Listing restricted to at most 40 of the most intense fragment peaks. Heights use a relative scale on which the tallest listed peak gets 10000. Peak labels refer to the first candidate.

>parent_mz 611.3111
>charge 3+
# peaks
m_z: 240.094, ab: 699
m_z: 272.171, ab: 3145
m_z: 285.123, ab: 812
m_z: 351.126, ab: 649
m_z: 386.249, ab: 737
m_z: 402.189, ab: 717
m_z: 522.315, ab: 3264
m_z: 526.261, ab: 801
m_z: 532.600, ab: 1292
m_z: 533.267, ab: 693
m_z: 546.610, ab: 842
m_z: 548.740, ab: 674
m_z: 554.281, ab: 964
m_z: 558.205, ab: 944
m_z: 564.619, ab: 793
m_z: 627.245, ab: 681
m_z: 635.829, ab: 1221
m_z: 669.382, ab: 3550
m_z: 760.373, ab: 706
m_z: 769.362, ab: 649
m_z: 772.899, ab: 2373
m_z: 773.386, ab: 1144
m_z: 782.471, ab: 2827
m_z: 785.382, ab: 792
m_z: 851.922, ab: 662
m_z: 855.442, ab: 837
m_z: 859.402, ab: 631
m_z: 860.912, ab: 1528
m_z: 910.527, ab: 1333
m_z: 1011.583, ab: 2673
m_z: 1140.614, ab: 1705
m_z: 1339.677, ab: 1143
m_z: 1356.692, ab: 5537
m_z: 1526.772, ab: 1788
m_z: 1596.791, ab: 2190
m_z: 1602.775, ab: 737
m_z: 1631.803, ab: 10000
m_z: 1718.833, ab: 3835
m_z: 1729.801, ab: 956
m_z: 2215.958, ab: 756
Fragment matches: [(1631.803, "y14"), (1356.692, "y11"), (1718.833, "y15"), (669.382, "y5"), (522.315, "y4"), (272.171, "y2"), (782.471, "y6"), (1011.583, "y8"), (772.899, "y13^2"), (1526.772, "y13-H2O"), (1140.614, "y9"), (910.527, "y7"), (1339.677, "y11-NH3")]
Proposed peptides:
1. LSSTSSEETQLFHIPR | 0.99
Elemental formula: C79H126N22O28
Theoretical neutral mass: 1830.9112 Da
Precursor error: +0.2 ppm
Intensity explained: 64%
Bond coverage: 11 of 15
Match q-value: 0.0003
Protein: Prominin-2 (Prom2, Q3UUY6)
Residues: 814-829
Protein's organism: Mus musculus
Measured neutral mass: 1830.911 Da
Order not fixed by the main ion series: T4-S5, S6-E7, H13-I14, P15-R16

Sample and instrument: The sample under study is from Mus musculus. Protein digestion was performed with trypsin. Instrument used: timsTOF Pro. Processing: isotope clusters collapsed and converted to charge 1; other peaks left as measured.